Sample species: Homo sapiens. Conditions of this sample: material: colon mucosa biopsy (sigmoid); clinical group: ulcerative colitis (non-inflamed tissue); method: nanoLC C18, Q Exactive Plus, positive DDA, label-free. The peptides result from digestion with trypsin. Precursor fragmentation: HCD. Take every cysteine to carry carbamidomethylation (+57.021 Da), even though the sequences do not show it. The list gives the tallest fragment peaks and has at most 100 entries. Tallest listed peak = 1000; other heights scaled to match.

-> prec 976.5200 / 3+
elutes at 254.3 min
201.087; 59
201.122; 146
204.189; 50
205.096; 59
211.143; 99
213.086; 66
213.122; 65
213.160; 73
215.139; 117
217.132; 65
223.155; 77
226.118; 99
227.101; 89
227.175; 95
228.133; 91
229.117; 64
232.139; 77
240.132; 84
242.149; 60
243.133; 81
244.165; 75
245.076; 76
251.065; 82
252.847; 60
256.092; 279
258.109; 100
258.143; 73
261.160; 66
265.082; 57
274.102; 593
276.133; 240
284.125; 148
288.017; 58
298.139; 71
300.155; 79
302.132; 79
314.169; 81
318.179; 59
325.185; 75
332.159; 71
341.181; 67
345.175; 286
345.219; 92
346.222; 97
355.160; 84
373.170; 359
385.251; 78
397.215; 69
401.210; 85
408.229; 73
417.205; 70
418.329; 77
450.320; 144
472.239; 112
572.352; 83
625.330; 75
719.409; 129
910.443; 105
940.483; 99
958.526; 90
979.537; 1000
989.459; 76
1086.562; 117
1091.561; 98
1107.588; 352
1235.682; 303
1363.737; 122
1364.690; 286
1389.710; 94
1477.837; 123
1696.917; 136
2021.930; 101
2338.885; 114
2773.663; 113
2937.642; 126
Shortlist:
#1 ASDVVLGFAELEGYLQKQPYFGAVIGR	90%
Formula: C136H207N33O39 | Intensity explained: 51% | Bond coverage: 12 of 26 | Taxon: Homo sapiens | Measured neutral mass: 2926.538 Da | Order taken from the database: A1-D3, L6-E12, G13-L15, P19-Y20, G22-V24, G26-R27
Peak labels:
228.13,internal GAV
232.14,y2+
256.09,b3-H2O+
274.10,b3+
276.13,internal GFA
284.13,internal SDV-H2O
300.16,internal LEG
302.13,internal SDV
314.17,internal DVV
318.18,internal LGF
345.18,a4+
345.22,y3+
355.16,b4-H2O+
373.17,b4+
472.24,b5+
572.35,y6+
719.41,y7+
979.54,y9+
1107.59,y10+
1235.68,y11+
1363.74,y12+
1696.92,y15+